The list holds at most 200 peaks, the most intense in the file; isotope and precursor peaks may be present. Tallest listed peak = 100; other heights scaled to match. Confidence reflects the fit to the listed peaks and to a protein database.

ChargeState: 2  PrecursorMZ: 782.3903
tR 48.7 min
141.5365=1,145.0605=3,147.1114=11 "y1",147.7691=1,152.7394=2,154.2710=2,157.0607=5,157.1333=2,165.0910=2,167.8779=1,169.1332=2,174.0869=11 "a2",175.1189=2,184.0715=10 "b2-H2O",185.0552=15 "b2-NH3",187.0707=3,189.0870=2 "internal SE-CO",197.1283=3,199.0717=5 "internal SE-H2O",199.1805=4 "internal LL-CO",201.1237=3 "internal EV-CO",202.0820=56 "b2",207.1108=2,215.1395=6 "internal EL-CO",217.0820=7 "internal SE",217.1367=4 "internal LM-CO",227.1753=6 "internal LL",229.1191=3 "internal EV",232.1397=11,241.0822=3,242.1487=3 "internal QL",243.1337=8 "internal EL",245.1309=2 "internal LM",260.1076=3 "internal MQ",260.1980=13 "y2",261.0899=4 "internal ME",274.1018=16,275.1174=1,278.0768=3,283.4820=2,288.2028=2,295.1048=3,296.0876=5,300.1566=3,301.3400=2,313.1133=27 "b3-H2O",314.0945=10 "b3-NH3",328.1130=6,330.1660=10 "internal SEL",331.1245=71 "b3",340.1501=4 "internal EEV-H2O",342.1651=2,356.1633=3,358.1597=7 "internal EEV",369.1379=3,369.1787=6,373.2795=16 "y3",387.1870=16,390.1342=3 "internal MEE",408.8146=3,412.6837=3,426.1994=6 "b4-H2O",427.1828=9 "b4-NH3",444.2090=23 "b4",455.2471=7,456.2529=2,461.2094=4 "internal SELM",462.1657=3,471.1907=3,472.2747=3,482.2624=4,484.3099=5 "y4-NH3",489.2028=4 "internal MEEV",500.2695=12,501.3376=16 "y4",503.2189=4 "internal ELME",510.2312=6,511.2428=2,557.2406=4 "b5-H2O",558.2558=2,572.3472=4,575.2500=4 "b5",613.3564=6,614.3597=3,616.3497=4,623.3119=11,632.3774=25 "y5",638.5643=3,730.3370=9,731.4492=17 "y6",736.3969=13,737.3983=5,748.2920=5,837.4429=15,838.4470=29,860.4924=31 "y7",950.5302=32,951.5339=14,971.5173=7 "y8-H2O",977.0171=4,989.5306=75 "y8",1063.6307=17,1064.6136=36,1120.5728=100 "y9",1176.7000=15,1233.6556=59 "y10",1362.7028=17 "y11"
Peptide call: NSELMEEVMQLLK (almost certain)
Elemental formula: C66H114N16O23S2
Intensity explained: 65%
Bonds covered: 11 of 12
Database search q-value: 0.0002
Neutral mass: 1562.766 Da
Order taken from the database: N1-S2
Further peaks fit a co-eluting peptide: SGELLLLTLIYDGR [z=2] - 145.06 = b2, 175.12 = y1, 232.14 = y2, 274.10 = b3, 387.19 = b4, 500.27 = b5, 510.23 = y4, 613.36 = b6, 623.31 = y5, 736.40 = y6, 837.44 = y7, 950.53 = y8, 1176.70 = y10

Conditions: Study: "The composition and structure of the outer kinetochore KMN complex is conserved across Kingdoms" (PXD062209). This one is from Arabidopsis thaliana. Arabidopsis cell cultures expressing GSrhino-tagged baits; GSrhino affinity pull-down, on-bead tryptic digestion; LC-MS/MS on Q Exactive; NSAF-based filtering against a control AP-MS dataset. The sample: material: cell suspension culture; extract: GSrhino affinity purification, on-bead digest. The protease used was trypsin. Measured on Q Exactive.